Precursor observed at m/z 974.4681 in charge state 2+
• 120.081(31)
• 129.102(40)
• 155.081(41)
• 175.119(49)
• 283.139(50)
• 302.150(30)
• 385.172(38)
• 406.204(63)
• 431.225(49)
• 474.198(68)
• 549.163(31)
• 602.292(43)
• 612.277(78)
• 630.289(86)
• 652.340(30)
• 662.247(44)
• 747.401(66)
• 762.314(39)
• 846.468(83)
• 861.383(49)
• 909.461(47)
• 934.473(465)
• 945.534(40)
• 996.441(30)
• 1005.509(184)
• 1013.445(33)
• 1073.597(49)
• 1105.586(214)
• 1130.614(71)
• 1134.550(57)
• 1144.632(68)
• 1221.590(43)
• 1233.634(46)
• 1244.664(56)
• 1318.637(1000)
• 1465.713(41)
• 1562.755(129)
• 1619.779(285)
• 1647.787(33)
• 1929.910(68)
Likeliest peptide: GDGVGPFPSEAPGQFVSGSR (prob. 99%)
Modifications: none
Calculated mass: 1946.9123 Da
Bonds covered: 11 of 19
Order taken from the database: G1-V4, P12-Q14, F15-V16, S17-S19
What each peak is: 1318.637 (y13); 934.473 (y9); 1619.779 (y16); 1005.509 (y10); 1562.755 (y15); 630.289 (b7); 612.277 (b7-H2O); 406.204 (y4); 1134.550 (y11); 283.139 (int. PGQ); 175.119 (y1); 1221.590 (y12); 602.292 (y12-H2O²⁺); 155.081 (int. GP); 1465.713 (y14); 385.172 (int. PSEA); 120.081 (Imm-F); 652.340 (y6); 996.441 (b11-H2O); 302.150 (int. GPF)

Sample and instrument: The biological source of the sample is Nicotiana benthamiana. Enzymatic digestion was performed using trypsin. Fragments with a clear isotope pattern were recalculated as singly charged ions.